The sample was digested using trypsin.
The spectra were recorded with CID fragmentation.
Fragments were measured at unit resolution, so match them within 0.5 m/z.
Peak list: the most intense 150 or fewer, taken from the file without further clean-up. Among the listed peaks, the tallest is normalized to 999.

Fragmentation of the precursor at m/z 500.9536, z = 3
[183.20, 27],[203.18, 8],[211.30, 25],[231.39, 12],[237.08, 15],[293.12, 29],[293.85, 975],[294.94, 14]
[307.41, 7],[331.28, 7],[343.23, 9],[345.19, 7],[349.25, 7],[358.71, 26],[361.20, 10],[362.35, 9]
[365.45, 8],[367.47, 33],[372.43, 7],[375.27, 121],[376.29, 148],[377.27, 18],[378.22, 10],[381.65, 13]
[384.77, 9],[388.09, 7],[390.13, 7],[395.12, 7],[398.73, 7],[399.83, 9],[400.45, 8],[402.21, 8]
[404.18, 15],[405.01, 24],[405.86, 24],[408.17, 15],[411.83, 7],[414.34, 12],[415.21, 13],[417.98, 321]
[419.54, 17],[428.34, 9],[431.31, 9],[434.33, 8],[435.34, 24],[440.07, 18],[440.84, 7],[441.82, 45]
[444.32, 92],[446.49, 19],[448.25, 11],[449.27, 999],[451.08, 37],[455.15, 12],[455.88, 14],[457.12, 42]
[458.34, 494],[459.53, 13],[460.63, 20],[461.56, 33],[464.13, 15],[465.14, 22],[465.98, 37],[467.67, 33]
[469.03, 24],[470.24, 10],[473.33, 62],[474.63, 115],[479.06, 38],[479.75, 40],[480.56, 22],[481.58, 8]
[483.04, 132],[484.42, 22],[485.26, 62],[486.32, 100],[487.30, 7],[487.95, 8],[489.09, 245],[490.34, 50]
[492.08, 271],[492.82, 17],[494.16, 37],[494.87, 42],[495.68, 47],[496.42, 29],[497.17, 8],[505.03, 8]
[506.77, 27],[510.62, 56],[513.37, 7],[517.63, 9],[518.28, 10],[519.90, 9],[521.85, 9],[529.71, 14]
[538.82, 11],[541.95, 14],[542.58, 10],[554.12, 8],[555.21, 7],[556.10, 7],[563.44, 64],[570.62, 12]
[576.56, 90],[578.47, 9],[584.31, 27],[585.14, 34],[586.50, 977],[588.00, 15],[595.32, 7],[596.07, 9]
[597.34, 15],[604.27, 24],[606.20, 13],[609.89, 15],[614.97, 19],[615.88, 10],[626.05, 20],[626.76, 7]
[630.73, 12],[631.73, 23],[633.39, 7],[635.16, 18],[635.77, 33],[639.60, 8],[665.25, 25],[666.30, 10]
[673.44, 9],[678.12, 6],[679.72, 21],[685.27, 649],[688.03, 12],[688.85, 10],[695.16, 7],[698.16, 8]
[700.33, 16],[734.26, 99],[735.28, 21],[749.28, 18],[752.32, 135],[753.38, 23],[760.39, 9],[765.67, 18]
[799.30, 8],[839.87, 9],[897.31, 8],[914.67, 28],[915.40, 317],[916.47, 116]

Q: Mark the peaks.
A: 376.29 y1; 586.50 y3; 293.85 y3++; 375.27 y4++; 665.25 b4; 752.32 b5; 915.40 b6; 458.34 b6++; 506.77 b7++; 734.26 b5-H2O; 449.27 b6-H2O++; 377.27 y1 isotope; 666.30 b4 isotope; 753.38 b5 isotope; 916.47 b6 isotope

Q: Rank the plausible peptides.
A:
1. (tmt)-GQYSSYPIK(tmt) - 99%

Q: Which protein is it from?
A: Protein transport protein Sec61 subunit alpha isoform 2 (Sec61a2, Q9JLR1), residues 274 to 282.

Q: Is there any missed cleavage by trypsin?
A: Zero.

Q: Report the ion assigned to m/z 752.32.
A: The ion b5 gives the peak at m/z 752.32; it corresponds to the first 5 residues (GQYSS), charge 1+.